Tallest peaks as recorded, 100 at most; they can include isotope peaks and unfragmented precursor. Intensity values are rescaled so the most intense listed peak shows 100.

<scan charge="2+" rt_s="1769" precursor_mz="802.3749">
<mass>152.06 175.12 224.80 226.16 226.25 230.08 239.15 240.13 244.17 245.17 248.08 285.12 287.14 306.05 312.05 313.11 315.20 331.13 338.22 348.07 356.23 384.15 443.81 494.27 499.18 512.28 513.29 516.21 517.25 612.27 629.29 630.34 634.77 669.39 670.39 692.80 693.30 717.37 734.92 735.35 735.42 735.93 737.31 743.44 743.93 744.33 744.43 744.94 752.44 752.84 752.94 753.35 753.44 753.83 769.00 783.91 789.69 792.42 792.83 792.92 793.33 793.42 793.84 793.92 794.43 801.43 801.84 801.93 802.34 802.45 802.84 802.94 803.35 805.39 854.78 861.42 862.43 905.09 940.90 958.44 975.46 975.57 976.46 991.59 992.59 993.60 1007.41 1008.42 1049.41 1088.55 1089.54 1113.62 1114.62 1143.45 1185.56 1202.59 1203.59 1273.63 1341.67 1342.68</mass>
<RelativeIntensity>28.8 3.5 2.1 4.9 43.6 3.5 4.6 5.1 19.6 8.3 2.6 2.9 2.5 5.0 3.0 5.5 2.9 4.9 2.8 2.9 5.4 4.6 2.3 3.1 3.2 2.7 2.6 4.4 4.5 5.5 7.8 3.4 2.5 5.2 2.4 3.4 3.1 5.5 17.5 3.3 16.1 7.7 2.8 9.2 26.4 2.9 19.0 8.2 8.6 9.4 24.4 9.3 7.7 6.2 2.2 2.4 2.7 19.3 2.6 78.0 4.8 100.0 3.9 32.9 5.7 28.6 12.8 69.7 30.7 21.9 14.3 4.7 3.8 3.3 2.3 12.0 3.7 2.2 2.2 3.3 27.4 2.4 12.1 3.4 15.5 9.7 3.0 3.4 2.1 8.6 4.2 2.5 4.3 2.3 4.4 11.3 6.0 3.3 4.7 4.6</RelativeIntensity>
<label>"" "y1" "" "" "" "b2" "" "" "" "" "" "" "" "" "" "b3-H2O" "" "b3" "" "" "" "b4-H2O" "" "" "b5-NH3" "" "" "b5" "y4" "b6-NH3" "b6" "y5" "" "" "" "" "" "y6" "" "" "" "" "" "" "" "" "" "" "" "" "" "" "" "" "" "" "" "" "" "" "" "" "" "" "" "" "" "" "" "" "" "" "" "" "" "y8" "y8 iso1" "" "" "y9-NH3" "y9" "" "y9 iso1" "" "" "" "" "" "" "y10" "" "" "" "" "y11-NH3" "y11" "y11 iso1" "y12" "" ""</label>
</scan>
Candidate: DNTANINGSSINNNR
How sure: very strong, 99%
Not ruled out: n/a
Monoisotopic mass: 1602.7346 Da
Precursor error: +0.4 ppm
Backbone bonds with an ion: 10 of 14
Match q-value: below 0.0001
Neutral mass: 1602.735 Da
Residues whose order the peaks leave open: D1-N2, G8-S9

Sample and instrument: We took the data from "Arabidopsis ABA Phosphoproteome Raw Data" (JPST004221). Sample organism: Arabidopsis thaliana. The sample: strain: Col-0; genotype: wild type; material: root; treatment: abscisic acid (ABA); dose: 50 µM; time: 0 min; extract: phosphopeptide enrichment (HAMMOC). Enzyme: trypsin. For these measurements the instrument was Q Exactive and fragmentation was done by HCD.